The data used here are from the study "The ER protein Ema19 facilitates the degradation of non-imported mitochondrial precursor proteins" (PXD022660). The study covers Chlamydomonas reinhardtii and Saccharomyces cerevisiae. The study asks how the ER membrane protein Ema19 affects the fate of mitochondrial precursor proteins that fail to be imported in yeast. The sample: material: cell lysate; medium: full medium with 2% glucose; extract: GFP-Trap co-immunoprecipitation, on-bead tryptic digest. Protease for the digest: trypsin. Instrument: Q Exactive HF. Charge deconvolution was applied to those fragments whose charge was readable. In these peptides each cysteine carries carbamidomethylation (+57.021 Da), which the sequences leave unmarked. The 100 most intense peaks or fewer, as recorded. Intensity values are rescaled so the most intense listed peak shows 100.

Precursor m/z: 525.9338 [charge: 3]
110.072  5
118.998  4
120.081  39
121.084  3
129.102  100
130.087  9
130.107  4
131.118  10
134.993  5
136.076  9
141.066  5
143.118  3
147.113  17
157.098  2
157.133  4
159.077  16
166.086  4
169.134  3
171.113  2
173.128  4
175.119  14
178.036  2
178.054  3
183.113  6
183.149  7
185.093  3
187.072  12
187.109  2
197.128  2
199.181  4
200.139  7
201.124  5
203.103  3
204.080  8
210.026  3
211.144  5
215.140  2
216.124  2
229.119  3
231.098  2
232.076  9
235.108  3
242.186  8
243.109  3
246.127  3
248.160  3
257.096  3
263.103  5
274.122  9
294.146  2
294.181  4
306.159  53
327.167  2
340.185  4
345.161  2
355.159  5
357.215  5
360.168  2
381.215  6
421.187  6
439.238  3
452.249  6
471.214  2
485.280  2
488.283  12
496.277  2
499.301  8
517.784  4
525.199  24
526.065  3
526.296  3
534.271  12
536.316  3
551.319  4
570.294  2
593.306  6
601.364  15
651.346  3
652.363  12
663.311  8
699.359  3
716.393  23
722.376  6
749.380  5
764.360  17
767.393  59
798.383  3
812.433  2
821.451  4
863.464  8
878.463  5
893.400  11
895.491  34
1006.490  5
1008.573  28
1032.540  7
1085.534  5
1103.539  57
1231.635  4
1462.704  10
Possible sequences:
1. ICAKPLETELDMR (prob. 99%)
PTMs: only the fixed ones | Molecular formula: C66H114N18O22S2 | Theoretical neutral mass: 1574.7796 Da | Intensity explained: 25% | Bonds covered: 12 of 12 | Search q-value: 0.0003 | Protein's organism: Saccharomyces cerevisiae
Matched peaks:
1103.54: y9
306.16: y2
764.36: y6
175.12: y1
534.27: y4
893.40: y7
1462.70: y12
274.12: b2
663.31: y5
421.19: y3
1085.53: y9-H2O
1006.49: y8
340.19: internal PLE
1231.64: y10
246.13: a2
345.16: b3
812.43: b7
360.17: internal CAK